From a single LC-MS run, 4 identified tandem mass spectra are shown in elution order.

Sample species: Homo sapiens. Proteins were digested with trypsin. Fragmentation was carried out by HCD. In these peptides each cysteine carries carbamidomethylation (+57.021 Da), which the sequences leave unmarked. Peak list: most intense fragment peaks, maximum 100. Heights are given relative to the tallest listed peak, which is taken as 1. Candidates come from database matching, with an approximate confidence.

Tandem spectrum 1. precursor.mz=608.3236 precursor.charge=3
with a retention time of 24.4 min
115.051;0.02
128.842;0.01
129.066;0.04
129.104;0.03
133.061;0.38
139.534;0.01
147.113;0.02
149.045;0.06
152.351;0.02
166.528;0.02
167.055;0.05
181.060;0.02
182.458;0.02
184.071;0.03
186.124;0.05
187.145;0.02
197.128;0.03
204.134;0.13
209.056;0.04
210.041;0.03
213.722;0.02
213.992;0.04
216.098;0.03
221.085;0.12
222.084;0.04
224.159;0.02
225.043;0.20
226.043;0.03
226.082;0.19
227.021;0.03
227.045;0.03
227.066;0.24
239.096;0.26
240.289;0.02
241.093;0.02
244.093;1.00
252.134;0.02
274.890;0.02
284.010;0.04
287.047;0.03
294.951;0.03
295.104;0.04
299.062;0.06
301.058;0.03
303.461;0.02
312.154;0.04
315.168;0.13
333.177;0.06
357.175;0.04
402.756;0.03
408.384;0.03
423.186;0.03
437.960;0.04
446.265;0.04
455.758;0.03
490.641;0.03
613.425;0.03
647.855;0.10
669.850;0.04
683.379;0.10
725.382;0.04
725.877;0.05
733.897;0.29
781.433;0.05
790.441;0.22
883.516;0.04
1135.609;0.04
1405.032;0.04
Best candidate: DQITAGNAARKNHLEGK
Match confidence: 0.99
PTMs: none; Error: +2.4 ppm
Assigned peaks: 244.093 = b2 | 733.897 = y14²⁺ | 227.066 = b2-NH3 | 790.441 = y15²⁺ | 226.082 = b2-H2O | 204.134 = y2 | 315.168 = y3-H2O | 683.379 = y13²⁺ | 647.855 = y12²⁺ | 333.177 = y3 | 725.877 = y14-NH3²⁺+i | 186.124 = y2-H2O | 781.433 = y15-H2O²⁺ | 446.265 = y4 | 725.382 = y14-NH3²⁺ | 357.175 = b3 | 129.066 = internal AG | 216.098 = a2 | 129.104 = y1-H2O | 147.113 = y1

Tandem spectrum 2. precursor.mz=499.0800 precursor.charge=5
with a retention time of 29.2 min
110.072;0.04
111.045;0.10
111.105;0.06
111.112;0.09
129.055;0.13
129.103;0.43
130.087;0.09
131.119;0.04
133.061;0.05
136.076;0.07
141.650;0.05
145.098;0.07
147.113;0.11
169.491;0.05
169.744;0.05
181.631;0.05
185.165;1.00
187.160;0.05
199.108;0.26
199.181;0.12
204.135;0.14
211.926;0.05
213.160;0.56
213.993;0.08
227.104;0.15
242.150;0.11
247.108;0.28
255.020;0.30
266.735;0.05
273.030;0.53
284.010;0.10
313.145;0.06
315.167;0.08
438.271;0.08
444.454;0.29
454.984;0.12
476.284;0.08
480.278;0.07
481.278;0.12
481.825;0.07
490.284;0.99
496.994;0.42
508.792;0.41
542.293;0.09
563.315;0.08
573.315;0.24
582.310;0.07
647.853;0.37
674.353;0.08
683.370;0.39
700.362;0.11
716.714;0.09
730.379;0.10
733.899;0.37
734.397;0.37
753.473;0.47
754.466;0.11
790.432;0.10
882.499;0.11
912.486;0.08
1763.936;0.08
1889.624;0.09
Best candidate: VLLQSKDQITAGNAARKNHLEGK
Match confidence: 0.90
PTMs: none; Error: -1.2 ppm
Assigned peaks: 185.165 = a2 | 213.160 = b2 | 129.103 = y1-H2O | 683.370 = y13²⁺ | 734.397 = y14²⁺+i | 733.899 = y14²⁺ | 647.853 = y12²⁺ | 204.135 = y2 | 147.113 = y1 | 790.432 = y15²⁺ | 130.087 = y1-NH3 | 315.167 = y3-H2O | 110.072 = imm. H

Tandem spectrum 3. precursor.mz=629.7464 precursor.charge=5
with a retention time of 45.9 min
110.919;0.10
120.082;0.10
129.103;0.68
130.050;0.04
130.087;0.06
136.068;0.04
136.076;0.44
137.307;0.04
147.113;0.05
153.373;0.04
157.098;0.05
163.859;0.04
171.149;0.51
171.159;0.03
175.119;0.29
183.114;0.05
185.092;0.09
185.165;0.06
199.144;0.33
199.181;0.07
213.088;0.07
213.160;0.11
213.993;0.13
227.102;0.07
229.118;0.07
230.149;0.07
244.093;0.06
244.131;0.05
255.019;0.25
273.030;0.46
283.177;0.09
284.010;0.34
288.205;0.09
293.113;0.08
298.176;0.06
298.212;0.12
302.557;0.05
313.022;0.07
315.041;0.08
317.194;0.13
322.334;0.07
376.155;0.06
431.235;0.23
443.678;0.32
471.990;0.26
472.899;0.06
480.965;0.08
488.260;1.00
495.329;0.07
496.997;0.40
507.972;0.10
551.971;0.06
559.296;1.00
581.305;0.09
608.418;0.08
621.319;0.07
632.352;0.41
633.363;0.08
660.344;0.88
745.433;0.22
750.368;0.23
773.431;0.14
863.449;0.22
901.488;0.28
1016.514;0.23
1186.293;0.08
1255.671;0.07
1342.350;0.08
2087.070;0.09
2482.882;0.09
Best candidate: TKEVYELLDSPGKVLLQSKDQITAGNAAR
Match confidence: 0.90
PTMs: none; Error: +4.1 ppm
Assigned peaks: 559.296 = y6 | 488.260 = y5 | 660.344 = y7 | 136.076 = imm. Y | 175.119 = y1 | 901.488 = y9 | 431.235 = y4 | 750.368 = b6 | 1016.514 = y10 | 863.449 = b7 | 773.431 = y8 | 317.194 = y3 | 213.160 = internal VL | 185.092 = internal SP | 283.177 = internal PGK | 608.418 = internal PGKVLL | 293.113 = internal YE | 495.329 = internal PGKVL | 229.118 = internal EV | 230.149 = b2 | 185.165 = internal VL-CO | 244.093 = internal DQ | 244.131 = internal KD | 157.098 = internal SP-CO

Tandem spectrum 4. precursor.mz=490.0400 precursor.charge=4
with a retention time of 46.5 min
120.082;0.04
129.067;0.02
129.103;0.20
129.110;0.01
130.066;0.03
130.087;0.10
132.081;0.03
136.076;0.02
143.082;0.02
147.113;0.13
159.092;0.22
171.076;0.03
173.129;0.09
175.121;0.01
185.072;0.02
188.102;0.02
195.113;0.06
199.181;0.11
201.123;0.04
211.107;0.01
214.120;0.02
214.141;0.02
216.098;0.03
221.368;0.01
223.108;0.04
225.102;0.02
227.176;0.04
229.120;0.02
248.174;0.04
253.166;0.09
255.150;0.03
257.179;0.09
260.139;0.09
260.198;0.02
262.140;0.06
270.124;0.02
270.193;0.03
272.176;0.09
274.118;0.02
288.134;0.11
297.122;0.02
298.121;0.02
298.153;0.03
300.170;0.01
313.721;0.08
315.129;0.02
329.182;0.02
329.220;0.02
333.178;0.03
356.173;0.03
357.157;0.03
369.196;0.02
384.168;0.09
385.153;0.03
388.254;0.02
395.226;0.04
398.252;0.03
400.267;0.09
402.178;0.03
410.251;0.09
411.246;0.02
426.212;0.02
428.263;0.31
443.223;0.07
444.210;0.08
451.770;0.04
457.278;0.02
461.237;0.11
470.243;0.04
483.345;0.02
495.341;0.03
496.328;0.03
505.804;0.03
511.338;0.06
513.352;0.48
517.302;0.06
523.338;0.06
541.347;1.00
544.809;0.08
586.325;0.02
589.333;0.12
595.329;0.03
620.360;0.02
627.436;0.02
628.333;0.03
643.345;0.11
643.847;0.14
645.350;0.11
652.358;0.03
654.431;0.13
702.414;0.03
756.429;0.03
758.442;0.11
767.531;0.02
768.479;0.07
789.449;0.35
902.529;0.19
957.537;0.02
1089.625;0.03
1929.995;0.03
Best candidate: LRASILNTWISLKQADK
Match confidence: 0.90
PTMs: none; Error: +7.8 ppm
Assigned peaks: 541.347 = b5 | 513.352 = a5 | 789.449 = y7 | 428.263 = b4 | 159.092 = imm. W | 129.103 = y1-H2O | 902.529 = y8 | 643.847 = y11-NH3²⁺ | 654.431 = b6 | 147.113 = y1 | 589.333 = y5 | 288.134 = internal TW | 199.181 = internal IL-CO | 643.345 = y11-H2O²⁺ | 461.237 = y4 | 130.087 = y1-NH3 | 272.176 = internal WI-CO | 173.129 = internal SI-CO | 410.251 = b4-H2O | 260.139 = internal TW-CO | 253.166 = b2-NH3 | 384.168 = internal NTW-H2O | 400.267 = a4 | 544.809 = y9²⁺ | 444.210 = y4-NH3 | 768.479 = b7 | 443.223 = y4-H2O | 262.140 = y2 | 523.338 = b5-H2O | 227.176 = internal IL | 201.123 = internal SI | 451.770 = y8²⁺ | 395.226 = y7²⁺ | 702.414 = y6 | 652.358 = y11²⁺ | 756.429 = y13-H2O²⁺ | 402.178 = internal NTW | 216.098 = internal NT | 270.193 = b2 | 333.178 = y3 | 595.329 = y10²⁺ | 315.129 = internal QAD | 457.278 = internal SLKQ | 586.325 = y10-H2O²⁺ | 270.124 = internal TW-H2O | 329.220 = internal SLK | 188.102 = internal NT-CO | 329.182 = internal LNT | 300.170 = internal WI